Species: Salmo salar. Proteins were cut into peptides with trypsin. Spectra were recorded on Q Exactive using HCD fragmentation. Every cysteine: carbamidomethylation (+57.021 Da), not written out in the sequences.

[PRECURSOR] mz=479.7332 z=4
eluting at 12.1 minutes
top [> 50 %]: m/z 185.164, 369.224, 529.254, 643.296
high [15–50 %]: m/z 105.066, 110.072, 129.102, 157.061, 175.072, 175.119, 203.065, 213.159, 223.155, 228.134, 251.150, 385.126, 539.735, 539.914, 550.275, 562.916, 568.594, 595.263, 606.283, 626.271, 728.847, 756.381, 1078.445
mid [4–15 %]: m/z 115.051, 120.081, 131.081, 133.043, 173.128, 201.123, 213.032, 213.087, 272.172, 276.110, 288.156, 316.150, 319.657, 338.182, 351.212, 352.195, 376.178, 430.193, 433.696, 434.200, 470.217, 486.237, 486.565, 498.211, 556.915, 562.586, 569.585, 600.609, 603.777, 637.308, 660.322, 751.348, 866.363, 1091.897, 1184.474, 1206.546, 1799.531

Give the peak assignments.
175.119 -> y1; 550.275 -> y4; 637.308 -> y5; 751.348 -> y6; 376.178 -> y6^2+; 866.363 -> y7; 433.696 -> y7^2+; 1078.445 -> y9; 539.735 -> y9^2+; 1206.546 -> y10; 603.777 -> y10^2+; 660.322 -> y11^2+; 728.847 -> y12^2+; 486.237 -> y12^3+; 568.594 -> y14^3+; 606.283 -> y15^3+; 213.159 -> b2; 595.263 -> y10-NH3^2+; 185.164 -> a2; 385.126 -> int(SCH); 498.211 -> int(LSCH); 110.072 -> imm H; 133.043 -> imm C(cam); 434.200 -> y7^2+ 13C

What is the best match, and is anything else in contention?
VLSCHIKPDDNSSCKR 99%

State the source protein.
A disintegrin and metalloproteinase with thrombospondin motifs 13 (adamts13, A0A1S3NJZ7), residues 459 to 474.

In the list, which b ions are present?
b2.

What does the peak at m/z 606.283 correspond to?
The peak at m/z 606.283 belongs to y15^3+, i.e. the last 15 residues (LSCHIKPDDNSSCKR), charge 3+.